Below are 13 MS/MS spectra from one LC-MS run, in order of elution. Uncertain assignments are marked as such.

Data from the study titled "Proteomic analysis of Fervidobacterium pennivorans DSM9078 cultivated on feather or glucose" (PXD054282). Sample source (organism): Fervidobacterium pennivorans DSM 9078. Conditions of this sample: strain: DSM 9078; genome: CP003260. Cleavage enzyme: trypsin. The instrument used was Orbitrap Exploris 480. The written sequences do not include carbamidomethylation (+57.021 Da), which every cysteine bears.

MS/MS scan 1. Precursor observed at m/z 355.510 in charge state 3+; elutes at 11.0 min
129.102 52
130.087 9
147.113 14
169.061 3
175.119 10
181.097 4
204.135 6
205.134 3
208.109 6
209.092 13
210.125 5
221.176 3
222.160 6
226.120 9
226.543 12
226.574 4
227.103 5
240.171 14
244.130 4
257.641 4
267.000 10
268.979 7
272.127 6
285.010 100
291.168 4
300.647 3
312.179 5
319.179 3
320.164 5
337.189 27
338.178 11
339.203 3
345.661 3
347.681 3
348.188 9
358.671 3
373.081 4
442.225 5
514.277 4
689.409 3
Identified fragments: 147.11 y1 | 204.14 y2 | 291.17 y3 | 348.19 y4 | 514.28 b5 | 257.64 b5++ | 358.67 b7++ | 129.10 y1-H2O | 130.09 y1-NH3
Peptide call: GKRGDSDGSGK isolated at M+1
Reliability: 90%
Formula: C40H70N16O18 | Monoisotopic mass: 1062.5054 Da | Protein match: Ribonuclease R (rnr, H9UB40) | Species: Fervidobacterium pennivorans

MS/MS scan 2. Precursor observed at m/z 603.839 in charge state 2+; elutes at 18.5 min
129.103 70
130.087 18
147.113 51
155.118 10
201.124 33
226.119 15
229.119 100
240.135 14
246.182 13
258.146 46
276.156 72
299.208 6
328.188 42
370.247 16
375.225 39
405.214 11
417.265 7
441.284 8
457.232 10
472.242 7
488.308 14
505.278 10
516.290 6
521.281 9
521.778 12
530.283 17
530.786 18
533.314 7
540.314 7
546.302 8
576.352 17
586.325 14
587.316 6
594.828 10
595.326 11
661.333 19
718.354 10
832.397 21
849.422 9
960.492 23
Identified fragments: 147.11 y1 | 246.18 y2 | 417.27 b3 | 546.30 b4 | 661.33 b5 | 718.35 b6 | 832.40 b7 | 960.49 b8 | 530.28 b9++ | 129.10 y1-H2O | 130.09 y1-NH3 | 521.28 b9-H2O++ | 594.83 precursor-NH3++ | 521.78 b9-H2O++ M+1 | 530.79 b9++ M+1 | 595.33 precursor-NH3++ M+1
Peptide call: RFLEDGNKVK isolated at M+1
Reliability: 99%
Formula: C53H88N16O16 | Monoisotopic mass: 1204.6564 Da | Protein match: Translation initiation factor IF-3 (infC, H9UA51) | Species: Fervidobacterium pennivorans

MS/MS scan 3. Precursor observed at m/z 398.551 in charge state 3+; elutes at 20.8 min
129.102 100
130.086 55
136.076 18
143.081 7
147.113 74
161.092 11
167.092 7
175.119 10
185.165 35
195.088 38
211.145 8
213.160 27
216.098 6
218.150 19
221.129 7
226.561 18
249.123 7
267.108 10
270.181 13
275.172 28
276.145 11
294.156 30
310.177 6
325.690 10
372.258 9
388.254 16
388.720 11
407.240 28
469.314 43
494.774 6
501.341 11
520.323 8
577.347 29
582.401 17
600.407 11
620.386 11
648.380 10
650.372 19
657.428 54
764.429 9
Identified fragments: 175.12 y1 | 650.37 y5 | 325.69 y5++ | 764.43 y6 | 494.77 y8-NH3++ | 161.09 a2
Peptide call: TSQLNPHQLR
Reliability: 50%
Lower-ranked matches: other - 50%

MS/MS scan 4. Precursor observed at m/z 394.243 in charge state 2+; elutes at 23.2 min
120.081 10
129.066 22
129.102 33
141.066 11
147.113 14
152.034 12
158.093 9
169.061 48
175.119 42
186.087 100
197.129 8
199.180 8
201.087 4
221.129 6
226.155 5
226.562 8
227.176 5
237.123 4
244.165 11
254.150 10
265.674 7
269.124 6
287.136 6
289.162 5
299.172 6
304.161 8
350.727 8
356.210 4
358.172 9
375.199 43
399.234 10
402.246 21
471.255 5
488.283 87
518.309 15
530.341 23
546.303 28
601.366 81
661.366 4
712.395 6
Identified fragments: 175.12 y1 | 289.16 y2 | 402.25 y3 | 530.34 y4 | 265.67 y4++ | 350.73 y6++ | 158.09 y1-NH3
Peptide call: SGLKINR
Reliability: 99%
Formula: C33H62N12O10 | Monoisotopic mass: 786.4712 Da | Cleavage: one end was not made by the enzyme

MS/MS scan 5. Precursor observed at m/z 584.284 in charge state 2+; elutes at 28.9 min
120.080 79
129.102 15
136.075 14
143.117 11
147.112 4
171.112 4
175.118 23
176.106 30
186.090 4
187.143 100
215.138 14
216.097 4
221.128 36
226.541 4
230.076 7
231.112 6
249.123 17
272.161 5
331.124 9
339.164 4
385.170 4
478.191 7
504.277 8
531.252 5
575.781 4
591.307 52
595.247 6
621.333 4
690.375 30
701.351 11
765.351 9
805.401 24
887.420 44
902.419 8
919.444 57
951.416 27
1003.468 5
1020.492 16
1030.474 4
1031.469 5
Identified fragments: 175.12 y1 | 504.28 y4 | 591.31 y5 | 690.38 y6 | 805.40 y7 | 919.44 y8 | 1020.49 y9 | 249.12 b2 | 478.19 b4 | 902.42 y8-NH3 | 1003.47 y9-NH3 | 231.11 b2-H2O | 221.13 a2 | 216.10 internal-TN | 230.08 internal-ND | 331.12 internal-TND | 120.08 imm. F
Peptide call: FTNDVSTVER
Reliability: 99%
Formula: C49H78N14O19 | Monoisotopic mass: 1166.5568 Da | Protein match: ABC-type multidrug transport system, ATPase and permease component (Ferpe_1356, H9UD40) | Species: Fervidobacterium pennivorans | Cleavage: one end was not made by the enzyme

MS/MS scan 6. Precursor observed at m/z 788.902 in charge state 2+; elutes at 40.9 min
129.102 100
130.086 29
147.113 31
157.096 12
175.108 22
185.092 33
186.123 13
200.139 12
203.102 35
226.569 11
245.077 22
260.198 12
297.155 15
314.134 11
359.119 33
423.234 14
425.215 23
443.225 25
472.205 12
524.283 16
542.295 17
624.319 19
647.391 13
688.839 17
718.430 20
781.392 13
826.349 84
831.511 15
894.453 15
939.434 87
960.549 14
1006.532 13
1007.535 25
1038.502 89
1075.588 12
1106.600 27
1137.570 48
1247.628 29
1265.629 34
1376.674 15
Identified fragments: 147.11 y1 | 1006.53 y9 | 245.08 b2 | 359.12 b3 | 472.21 b4 | 129.10 y1-H2O | 130.09 y1-NH3
Peptide call: DENIVINENGGKFK
Reliability: 80%
Lower-ranked matches: other - 20%

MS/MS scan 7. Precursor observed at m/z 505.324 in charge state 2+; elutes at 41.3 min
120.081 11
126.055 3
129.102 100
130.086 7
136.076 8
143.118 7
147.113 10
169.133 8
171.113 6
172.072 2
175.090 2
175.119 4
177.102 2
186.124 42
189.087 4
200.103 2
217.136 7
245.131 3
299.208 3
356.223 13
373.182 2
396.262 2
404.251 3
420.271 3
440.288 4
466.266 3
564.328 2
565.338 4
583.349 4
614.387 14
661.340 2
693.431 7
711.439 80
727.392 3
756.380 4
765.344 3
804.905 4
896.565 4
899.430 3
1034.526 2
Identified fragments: 147.11 y1 | 404.25 y4 | 614.39 y6 | 711.44 y7 | 356.22 y7++ | 420.27 y8++ | 896.57 y9 | 171.11 b2 | 299.21 b3 | 396.26 b4 | 129.10 y1-H2O | 130.09 y1-NH3 | 693.43 y7-H2O | 143.12 a2 | 186.12 internal-GK | 466.27 internal-PPIGT | 565.34 internal-PPIGTV
Peptide call: LGKPPIGTVK
Reliability: 99%
Formula: C47H84N12O12 | Monoisotopic mass: 1008.6332 Da | Protein match: Chemotaxis protein CheA (Ferpe_0477, H9UAS3) | Species: Fervidobacterium pennivorans | Cleavage: one end was not made by the enzyme

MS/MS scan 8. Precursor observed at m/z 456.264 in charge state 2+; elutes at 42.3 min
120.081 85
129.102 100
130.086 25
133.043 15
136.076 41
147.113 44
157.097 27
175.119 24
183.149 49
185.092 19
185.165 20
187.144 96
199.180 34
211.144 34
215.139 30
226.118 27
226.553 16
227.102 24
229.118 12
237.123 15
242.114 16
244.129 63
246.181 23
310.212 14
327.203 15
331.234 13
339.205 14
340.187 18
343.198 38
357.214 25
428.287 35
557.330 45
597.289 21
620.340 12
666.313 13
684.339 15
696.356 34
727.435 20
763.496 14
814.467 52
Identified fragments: 147.11 y1 | 331.23 y3 | 557.33 y5 | 727.44 y7 | 814.47 y8 | 185.09 b2 | 242.11 b3 | 129.10 y1-H2O | 130.09 y1-NH3 | 157.10 a2 | 340.19 internal-LPE
Peptide call: PSGLPELAK
Reliability: 99%
Formula: C41H70N10O13 | Monoisotopic mass: 910.5124 Da | Protein match: Uncharacterized protein (Ferpe_0829, H9UBQ2) | Species: Fervidobacterium pennivorans

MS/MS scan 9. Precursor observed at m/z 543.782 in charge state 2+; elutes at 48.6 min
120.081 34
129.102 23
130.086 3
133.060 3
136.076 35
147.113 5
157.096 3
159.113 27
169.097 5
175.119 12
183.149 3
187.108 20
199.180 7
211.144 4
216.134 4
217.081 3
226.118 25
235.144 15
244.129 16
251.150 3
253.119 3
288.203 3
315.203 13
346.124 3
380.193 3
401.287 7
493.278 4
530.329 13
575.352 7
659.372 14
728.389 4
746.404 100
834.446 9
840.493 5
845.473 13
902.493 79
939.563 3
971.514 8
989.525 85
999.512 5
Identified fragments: 253.12 y2 | 493.28 b4 | 834.45 b8 | 199.18 a2 | 120.08 imm. F
Peptide call: IIEHLGGNFS
Reliability: 45%
Lower-ranked matches: other - 55%

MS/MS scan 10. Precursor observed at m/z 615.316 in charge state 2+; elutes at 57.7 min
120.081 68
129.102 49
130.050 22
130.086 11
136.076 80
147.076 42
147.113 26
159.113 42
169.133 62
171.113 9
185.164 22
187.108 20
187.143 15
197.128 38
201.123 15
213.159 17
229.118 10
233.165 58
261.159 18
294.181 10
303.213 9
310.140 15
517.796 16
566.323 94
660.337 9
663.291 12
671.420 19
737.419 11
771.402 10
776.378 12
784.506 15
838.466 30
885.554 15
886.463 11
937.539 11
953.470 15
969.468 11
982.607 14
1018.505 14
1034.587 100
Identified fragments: 147.08 y1 | 310.14 y2 | 969.47 y8 | 261.16 b2 | 130.05 y1-NH3 | 233.17 a2 | 120.08 imm. F | 136.08 imm. Y
Peptide call: FIATKDIMYQ
Reliability: 30%
Lower-ranked matches: other - 70%

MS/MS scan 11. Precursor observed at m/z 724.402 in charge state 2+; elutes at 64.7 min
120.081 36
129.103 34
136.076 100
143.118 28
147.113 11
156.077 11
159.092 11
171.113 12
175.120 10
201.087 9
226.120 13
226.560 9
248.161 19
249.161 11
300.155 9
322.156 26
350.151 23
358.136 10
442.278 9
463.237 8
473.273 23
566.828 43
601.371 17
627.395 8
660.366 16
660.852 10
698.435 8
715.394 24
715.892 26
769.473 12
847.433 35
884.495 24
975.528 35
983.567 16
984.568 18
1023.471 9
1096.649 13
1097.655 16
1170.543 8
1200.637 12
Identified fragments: 175.12 y1 | 442.28 y4 | 627.40 y6 | 698.44 y7 | 769.47 y8 | 884.50 y9 | 983.57 y10 | 1096.65 y11 | 350.15 b2 | 463.24 b3 | 322.16 a2 | 136.08 imm. Y | 159.09 imm. W | 984.57 y10 M+1 | 1097.66 y11 M+1
Peptide call: WYLVDAAGKPLGR isolated at M+2
Reliability: 99%
Formula: C68H104N18O17 | Monoisotopic mass: 1444.7827 Da | Protein match: Large ribosomal subunit protein uL13 (rplM, H9U9R4) | Species: Fervidobacterium pennivorans

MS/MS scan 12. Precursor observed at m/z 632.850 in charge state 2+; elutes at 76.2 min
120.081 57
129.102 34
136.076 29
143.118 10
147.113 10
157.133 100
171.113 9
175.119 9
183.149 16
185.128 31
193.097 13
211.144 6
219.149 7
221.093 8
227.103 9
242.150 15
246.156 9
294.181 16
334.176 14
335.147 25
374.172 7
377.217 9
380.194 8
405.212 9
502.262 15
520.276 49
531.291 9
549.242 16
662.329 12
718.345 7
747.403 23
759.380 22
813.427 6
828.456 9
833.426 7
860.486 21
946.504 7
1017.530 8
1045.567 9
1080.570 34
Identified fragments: 147.11 y1 | 294.18 y2 | 520.28 y4 | 747.40 y6 | 860.49 y7 | 1080.57 y9 | 185.13 b2 | 242.15 b3 | 405.21 b4 | 129.10 y1-H2O | 502.26 y4-H2O | 157.13 a2 | 377.22 a4 | 143.12 internal-IG-CO | 171.11 internal-IG | 193.10 internal-GY-CO | 221.09 internal-GY | 227.10 internal-PE | 334.18 internal-IGY | 374.17 internal-PEF | 120.08 imm. F | 136.08 imm. Y
Peptide call: AIGYLLNPEFK
Reliability: 99%
Formula: C61H93N13O16 | Monoisotopic mass: 1263.6863 Da | Protein match: Cobalamin biosynthesis protein CobQ (Ferpe_0347, H9UAE5) | Species: Fervidobacterium pennivorans | Cleavage: one end was not made by the enzyme

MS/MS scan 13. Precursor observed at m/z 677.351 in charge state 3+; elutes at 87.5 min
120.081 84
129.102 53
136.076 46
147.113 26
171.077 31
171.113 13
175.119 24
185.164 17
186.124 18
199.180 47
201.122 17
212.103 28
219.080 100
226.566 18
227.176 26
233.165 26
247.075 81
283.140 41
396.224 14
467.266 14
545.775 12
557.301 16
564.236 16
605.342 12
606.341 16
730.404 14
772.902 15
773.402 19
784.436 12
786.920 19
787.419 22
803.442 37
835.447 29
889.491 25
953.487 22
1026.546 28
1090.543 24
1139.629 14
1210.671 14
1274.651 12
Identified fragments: 175.12 y1 | 606.34 y5 | 953.49 y8 | 1090.54 y9 | 545.78 y9++ | 786.92 y14++ | 835.45 y15++ | 557.30 y15+++ | 247.08 b2 | 889.49 y8-CH4SO | 1026.55 y9-CH4SO | 1139.63 y10-CH4SO | 1210.67 y11-CH4SO | 803.44 y15-CH4SO++ | 219.08 a2 | 283.14 internal-PNA | 396.22 internal-LPNA | 120.08 imm. F | 787.42 y14++ M+1
Peptide call: DMLPNALALHSM(+15.99)IFNVAR isolated at M+1
Reliability: 90%
Formula: C89H145N25O25S2 | Monoisotopic mass: 2028.0285 Da | Protein match: Arabinose efflux permease family protein (Ferpe_0849, H9UBS2) | Species: Fervidobacterium pennivorans